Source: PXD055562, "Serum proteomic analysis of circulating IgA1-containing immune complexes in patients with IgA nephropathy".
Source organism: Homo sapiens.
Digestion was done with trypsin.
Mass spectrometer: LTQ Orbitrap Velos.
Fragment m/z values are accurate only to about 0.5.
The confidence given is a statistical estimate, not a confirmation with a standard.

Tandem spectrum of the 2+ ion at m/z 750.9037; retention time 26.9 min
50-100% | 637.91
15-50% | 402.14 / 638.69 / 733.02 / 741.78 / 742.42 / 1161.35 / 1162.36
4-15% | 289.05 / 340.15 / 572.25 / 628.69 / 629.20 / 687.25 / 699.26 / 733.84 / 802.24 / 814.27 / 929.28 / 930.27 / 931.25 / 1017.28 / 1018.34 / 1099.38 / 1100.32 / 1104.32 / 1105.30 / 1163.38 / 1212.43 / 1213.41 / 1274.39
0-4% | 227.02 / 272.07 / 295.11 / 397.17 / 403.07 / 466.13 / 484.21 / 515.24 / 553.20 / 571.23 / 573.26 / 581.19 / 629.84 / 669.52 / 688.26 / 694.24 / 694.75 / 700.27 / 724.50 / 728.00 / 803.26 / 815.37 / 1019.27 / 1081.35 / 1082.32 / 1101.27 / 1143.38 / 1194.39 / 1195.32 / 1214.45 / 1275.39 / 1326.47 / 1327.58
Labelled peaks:
289.05,y2
402.14,y3
515.24,y4
572.25,y5
687.25,y6
802.24,y7
930.27,y8
1017.28,y9
1104.32,y10
1161.35,y11
581.19,y11(2+)
1274.39,y12
637.91,y12(2+)
694.24,y13(2+)
227.02,b2
340.15,b3
397.17,b4
484.21,b5
571.23,b6
699.26,b7
814.27,b8
929.28,b9
1099.38,b11
1212.43,b12
1326.47,b13
272.07,y2-17
1143.38,y11-18
466.13,b5-18
553.20,b6-18
1081.35,b11-18
1194.39,b12-18
741.78,parent-18(2+)
403.07,y3 13C
573.26,y5 13C
688.26,y6 13C
700.27,b7 13C
803.26,y7 13C
815.37,b8 13C
931.25,y8 13C
1018.34,y9 13C
1100.32,b11 13C
1105.30,y10 13C
1162.36,y11 13C
1195.32,b12-18 13C
1213.41,b12 13C
1275.39,y12 13C
1327.58,b13 13C
First choice: LLIGSSQDDGLINR - firm, 99%
Elemental formula: C63H109N19O23; Calculated mass: 1499.7944 Da; Mass error: -1.0 ppm; Taxon: Homo sapiens; Observed mass: 1499.793 Da; Peptide ends: one end was not made by the enzyme; Residues the ladder does not order: none